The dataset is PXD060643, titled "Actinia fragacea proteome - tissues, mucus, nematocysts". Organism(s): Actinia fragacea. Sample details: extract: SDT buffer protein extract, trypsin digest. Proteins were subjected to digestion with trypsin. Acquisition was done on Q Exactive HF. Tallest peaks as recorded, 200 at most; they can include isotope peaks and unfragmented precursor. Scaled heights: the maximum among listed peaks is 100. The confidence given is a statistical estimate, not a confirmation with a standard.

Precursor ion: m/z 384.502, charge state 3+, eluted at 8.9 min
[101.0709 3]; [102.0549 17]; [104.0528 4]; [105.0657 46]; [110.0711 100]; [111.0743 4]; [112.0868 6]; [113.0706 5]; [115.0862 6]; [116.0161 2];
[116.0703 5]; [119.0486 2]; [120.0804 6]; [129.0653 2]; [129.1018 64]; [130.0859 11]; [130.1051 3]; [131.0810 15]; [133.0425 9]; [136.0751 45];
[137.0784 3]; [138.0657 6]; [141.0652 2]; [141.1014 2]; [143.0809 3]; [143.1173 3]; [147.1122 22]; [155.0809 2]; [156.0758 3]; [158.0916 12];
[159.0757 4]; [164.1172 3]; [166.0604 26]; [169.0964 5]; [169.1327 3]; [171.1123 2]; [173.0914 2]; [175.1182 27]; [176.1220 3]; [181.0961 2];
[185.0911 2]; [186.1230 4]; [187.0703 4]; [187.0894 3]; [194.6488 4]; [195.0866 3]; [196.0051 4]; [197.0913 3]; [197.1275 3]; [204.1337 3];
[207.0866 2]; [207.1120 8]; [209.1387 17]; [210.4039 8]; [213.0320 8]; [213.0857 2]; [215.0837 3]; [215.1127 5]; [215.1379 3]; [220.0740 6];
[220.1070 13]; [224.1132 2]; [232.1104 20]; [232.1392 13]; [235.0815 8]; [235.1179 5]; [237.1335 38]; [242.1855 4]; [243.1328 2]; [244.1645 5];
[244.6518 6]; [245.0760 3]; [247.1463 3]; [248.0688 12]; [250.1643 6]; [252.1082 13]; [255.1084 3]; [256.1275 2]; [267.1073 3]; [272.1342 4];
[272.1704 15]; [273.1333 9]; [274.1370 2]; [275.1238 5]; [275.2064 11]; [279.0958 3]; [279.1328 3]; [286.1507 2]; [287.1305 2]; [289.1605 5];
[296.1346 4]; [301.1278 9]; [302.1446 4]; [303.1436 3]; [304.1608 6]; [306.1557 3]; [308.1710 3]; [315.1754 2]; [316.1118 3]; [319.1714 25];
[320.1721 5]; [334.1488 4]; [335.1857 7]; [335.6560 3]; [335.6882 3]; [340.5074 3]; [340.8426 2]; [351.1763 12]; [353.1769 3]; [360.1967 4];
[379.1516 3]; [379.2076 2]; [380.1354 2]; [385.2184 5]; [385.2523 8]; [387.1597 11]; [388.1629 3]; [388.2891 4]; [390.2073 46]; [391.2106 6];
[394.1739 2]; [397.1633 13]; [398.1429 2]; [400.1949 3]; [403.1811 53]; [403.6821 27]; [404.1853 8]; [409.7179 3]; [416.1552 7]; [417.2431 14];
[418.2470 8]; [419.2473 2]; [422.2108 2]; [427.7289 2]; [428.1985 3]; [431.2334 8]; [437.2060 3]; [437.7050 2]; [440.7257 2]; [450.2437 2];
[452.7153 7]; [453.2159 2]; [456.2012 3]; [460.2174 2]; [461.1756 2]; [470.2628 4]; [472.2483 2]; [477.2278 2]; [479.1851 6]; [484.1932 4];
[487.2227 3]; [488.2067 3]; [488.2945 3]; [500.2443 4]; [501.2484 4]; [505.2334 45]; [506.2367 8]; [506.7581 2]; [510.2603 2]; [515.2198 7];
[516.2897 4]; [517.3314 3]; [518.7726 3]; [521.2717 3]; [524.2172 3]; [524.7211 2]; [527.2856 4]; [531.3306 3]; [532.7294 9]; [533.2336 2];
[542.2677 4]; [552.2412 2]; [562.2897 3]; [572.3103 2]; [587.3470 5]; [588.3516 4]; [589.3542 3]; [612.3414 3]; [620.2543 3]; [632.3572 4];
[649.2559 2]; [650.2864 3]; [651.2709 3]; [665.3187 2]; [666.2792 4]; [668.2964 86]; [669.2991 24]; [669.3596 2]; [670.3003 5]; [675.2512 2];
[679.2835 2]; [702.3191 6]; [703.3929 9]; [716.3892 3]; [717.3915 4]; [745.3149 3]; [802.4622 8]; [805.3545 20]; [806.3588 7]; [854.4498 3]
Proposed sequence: SC[Carbamidomethyl]VHYDASGR (firm)
PTMs: carbamidomethylation on C2
Monoisotopic mass: 1150.4826 Da
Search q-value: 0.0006
Precursor neutral mass: 1150.484 Da
Residues whose order the peaks leave open: none
Labelled peaks: 110.0711 imm(H), 111.0743 imm(H) isotope, 112.0868 imm(R-NH3), 131.0810 AS-CO internal, 133.0425 imm(C(cam)), 136.0751 imm(Y), 137.0784 imm(Y) isotope, 141.0652 AS-H2O internal, 158.0916 y1-NH3, 159.0757 AS internal, 175.1182 y1, 176.1220 y1 isotope, 187.0703 DA internal, 209.1387 VH-CO internal, 215.1127 y2-NH3, 220.0740 a2, 232.1392 y2, 237.1335 VH internal, 248.0688 b2, 273.1333 HY-CO internal, 274.1370 HY-CO internal isotope, 279.0958 YD internal, 301.1278 HY internal, 302.1446 y3-NH3, 319.1714 y3, 320.1721 y3 isotope, 390.2073 y4, 391.2106 y4 isotope, 394.1739 y7-H2O^2+, 397.1633 C[Carbamidomethyl]VH internal, 400.1949 VHY internal, 403.1811 y7^2+, 403.6821 y7^2+ isotope, 404.1853 y7^2+ 2nd isotope, 416.1552 HYD internal, 452.7153 y8^2+, 453.2159 y8^2+ isotope, 456.2012 a4, 484.1932 b4, 487.2227 y5-H2O, 488.2067 y5-NH3, 505.2334 y5, 506.2367 y5 isotope, 515.2198 VHYD internal, 524.2172 y9-NH3^2+, 524.7211 y9-NH3^2+ isotope, 532.7294 y9^2+, 533.2336 y9^2+ isotope, 650.2864 y6-H2O, 651.2709 y6-NH3, 668.2964 y6, 669.2991 y6 isotope, 670.3003 y6 2nd isotope, 805.3545 y7, 806.3588 y7 isotope